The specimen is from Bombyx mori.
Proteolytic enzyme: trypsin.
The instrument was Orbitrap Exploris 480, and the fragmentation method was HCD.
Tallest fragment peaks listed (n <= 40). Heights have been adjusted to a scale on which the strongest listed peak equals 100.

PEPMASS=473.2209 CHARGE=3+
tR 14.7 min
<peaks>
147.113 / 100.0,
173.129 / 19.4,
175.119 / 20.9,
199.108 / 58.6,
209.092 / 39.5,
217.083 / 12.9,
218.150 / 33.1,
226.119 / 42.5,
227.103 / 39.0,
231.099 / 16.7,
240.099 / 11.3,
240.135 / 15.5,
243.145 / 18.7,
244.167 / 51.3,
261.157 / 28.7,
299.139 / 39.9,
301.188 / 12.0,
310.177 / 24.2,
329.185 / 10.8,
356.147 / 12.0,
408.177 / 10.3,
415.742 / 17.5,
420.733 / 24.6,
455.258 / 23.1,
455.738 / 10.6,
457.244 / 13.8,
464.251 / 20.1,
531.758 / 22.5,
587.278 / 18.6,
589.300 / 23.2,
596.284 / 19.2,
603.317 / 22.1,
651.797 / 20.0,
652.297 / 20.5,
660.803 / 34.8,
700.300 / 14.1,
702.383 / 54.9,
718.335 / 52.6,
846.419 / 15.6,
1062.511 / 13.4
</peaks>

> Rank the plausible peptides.
1) PEESEKDEQQAK (confidence 99%)

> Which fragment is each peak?
147.113	y1
218.150	y2
603.317	y5
718.335	y6
846.419	y7
1062.511	y9
531.758	y9^2+
596.284	y10^2+
660.803	y11^2+
227.103	b2
356.147	b3
408.177	b7^2+
329.185	y3-NH3
457.244	y4-NH3
587.278	y10-H2O^2+
651.797	y11-H2O^2+
652.297	y11-NH3^2+
209.092	b2-H2O
199.108	a2
217.083	internal ES

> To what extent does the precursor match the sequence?
Expected m/z 473.2196; deviation +2.8 ppm.

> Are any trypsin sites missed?
Yes, 1; the enzyme did not cut after K6.

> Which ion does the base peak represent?
Identity of m/z 147.113: y1 - the last residue (K), charge 1+.